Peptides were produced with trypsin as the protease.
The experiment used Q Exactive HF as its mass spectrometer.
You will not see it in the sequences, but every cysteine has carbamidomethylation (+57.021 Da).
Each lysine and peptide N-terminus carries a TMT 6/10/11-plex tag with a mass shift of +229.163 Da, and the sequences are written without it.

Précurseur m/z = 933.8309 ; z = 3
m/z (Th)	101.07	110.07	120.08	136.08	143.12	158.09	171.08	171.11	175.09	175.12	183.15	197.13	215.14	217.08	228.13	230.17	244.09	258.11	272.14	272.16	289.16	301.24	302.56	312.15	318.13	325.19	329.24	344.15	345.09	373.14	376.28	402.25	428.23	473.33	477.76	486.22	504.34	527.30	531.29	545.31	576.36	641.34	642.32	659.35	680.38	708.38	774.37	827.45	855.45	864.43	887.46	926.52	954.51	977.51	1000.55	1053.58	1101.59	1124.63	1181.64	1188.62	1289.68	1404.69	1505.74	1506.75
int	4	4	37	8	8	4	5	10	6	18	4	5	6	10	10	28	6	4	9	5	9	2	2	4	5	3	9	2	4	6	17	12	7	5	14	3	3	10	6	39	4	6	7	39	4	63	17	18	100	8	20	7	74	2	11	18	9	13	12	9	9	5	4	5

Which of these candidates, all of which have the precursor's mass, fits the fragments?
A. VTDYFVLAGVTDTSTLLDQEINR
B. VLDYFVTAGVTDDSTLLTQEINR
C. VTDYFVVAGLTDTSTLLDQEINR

Candidate C. The matched b and y ions number 18 for A, 9 for B and 20 for C.

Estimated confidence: 99%
Ions assigned: y1 = 175.12, y2 = 289.16, y3 = 402.25, y4 = 531.29, y5 = 659.35, y6 = 774.37, y7 = 887.46, y8 = 1000.55, y9 = 1101.59, y10 = 1188.62, y11 = 1289.68, y13 = 1505.74, b1 = 329.24, b3 = 545.31, b4 = 708.38, b5 = 855.45, b6 = 954.51, b7 = 1053.58, b8 = 1124.63, b9 = 1181.64, y1-NH3 = 158.09, y2-NH3 = 272.14, y5-H2O = 641.34, y5-NH3 = 642.32, a1 = 301.24, a4 = 680.38, a5 = 827.45, a6 = 926.52, VA-CO internal = 143.12, VA internal = 171.11, LT-H2O internal = 197.13, LT internal = 215.14, TD internal = 217.08, IN internal = 228.13, DQ internal = 244.09, QE internal = 258.11, GLT internal = 272.16, TDT internal = 318.13, DQE internal = 373.14, LDQE internal = 486.22, imm(Q) = 101.07, imm(F) = 120.08, imm(Y) = 136.08, whole tag = 230.17, y13 iso1 = 1506.75